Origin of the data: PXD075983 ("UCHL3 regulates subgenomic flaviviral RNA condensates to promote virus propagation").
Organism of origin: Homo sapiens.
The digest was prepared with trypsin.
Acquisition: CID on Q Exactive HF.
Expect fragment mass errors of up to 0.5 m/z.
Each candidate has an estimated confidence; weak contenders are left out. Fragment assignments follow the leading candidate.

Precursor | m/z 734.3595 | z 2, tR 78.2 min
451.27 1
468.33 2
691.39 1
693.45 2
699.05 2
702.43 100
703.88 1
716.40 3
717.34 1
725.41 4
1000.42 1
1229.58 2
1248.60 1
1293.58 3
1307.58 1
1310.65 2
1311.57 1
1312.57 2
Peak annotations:
- b1 +(tmtpro)-Y, 468.33
- b3 +FS, 702.43
- b8, 1293.58
- prec-H2O 2+, 725.41
Best match: (tmtpro)-YFSM(ox)TEVDR
Match probability: 75%
Observed mass: 1466.704 Da